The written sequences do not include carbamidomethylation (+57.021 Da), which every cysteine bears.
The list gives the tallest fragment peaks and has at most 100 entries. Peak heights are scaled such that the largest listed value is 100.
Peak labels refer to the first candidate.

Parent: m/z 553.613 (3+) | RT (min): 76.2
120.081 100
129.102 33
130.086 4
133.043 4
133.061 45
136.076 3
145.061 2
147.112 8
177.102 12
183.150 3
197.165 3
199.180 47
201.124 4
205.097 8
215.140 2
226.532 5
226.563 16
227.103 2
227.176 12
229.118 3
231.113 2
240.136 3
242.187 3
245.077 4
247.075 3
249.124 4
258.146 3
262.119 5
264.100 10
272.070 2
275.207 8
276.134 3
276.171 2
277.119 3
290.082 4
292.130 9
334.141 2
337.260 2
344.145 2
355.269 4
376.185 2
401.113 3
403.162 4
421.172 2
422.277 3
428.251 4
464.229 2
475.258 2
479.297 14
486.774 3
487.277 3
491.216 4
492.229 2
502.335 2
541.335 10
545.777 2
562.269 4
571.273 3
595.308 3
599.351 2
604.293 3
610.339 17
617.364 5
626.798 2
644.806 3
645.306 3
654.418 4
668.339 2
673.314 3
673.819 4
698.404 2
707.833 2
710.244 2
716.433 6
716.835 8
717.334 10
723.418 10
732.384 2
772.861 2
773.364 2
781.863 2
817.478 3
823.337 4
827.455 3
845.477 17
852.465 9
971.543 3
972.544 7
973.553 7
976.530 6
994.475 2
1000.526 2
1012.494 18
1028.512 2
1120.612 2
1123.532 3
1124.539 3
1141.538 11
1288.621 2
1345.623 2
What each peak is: 147.11 is y1; 275.21 is y2; 422.28 is y3; 479.30 is y4; 610.34 is y5; 723.42 is y6; 852.47 is y7; 1012.49 is y8; 1141.54 is y9; 571.27 is y9^2; 644.81 is y10^2; 1345.62 is y11; 673.31 is y11^2; 716.84 is y12^2; 227.18 is b2; 129.10 is y1-H2O; 130.09 is y1-NH3; 994.48 is y8-H2O; 1123.53 is y9-H2O; 562.27 is y9-H2O^2; 707.83 is y12-H2O^2; 199.18 is a2; 145.06 is int. SG; 177.10 is int. GF-CO; 201.12 is int. LS; 205.10 is int. GF; 240.14 is int. LSG-H2O; 249.12 is int. FE-CO; 258.15 is int. LSG; 272.07 is int. EC-H2O; 276.17 is int. FK; 277.12 is int. FE; 290.08 is int. EC; 292.13 is int. SGF; 334.14 is int. GFE; 403.16 is int. CEI; 421.17 is int. SGFE; 464.23 is int. MGFK; 120.08 is imm. F; 133.04 is imm. C(cam); 645.31 is y10^2+i; 673.82 is y11^2+i; 717.33 is y12^2+i; 1124.54 is y9-H2O+i
Likeliest peptide: LLSGFECEIMGFKK
Posterior probability: 99%
Mods: only the fixed ones | Calculated mass: 1657.8208 Da | Intensity explained: 62% | Cleavages seen: 12 of 13 | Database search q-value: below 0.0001 | Protein: Phosphoglycerate dehydrogenase-like oxidoreductase (Ferpe_0822, H9UBP5) | Location: 162-175

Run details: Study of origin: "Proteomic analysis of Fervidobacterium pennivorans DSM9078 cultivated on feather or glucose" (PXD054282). Source species: Fervidobacterium pennivorans DSM 9078. The digest was prepared with trypsin. Source instrument: Orbitrap Exploris 480.